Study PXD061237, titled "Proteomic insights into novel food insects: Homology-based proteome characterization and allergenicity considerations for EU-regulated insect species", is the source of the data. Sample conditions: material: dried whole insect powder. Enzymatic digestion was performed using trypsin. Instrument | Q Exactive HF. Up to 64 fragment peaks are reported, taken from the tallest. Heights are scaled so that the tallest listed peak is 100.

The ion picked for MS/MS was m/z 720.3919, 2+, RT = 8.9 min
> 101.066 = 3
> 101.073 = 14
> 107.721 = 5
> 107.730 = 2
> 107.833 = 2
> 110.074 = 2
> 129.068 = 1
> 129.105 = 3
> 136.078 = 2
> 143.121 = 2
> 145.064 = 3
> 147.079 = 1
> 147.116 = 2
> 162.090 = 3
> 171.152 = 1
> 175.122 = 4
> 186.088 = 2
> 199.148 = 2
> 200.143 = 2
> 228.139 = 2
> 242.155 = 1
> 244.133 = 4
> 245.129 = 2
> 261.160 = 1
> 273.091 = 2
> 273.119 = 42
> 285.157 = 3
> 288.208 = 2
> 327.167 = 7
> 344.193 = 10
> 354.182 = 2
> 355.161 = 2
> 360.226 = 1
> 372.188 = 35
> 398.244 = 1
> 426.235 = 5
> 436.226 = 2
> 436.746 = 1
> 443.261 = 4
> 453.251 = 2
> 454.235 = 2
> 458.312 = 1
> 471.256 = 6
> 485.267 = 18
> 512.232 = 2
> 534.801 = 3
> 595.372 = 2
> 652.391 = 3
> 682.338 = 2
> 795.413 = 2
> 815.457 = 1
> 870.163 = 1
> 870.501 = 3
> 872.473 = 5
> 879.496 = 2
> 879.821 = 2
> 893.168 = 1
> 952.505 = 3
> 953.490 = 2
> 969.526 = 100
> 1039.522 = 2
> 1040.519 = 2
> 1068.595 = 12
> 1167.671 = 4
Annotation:
175.122 → y1
288.208 → y2
458.312 → y4
595.372 → y5
652.391 → y6
815.457 → y7
872.473 → y8
436.746 → y8(2+)
969.526 → y9
485.267 → y9(2+)
1068.595 → y10
534.801 → y10(2+)
1167.671 → y11
273.119 → b3
372.188 → b4
471.256 → b5
952.505 → y9-17
354.182 → b4-18
355.161 → b4-17
453.251 → b5-18
454.235 → b5-17
245.129 → a3
344.193 → a4
443.261 → a5
186.088 → internal GQ
285.157 → internal GQV
110.074 → immonium H
136.078 → immonium Y
Proposed peptide: SGQVVPGYGHAVLR
Match probability: 0.99
Calculated mass: 1438.7681 Da
Error: +0.8 ppm
Intensity explained: 75%
Cleavages seen: 10 of 13
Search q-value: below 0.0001
Observed mass: 1438.769 Da
Order not shown by the fragments: S1-Q3, A11-V12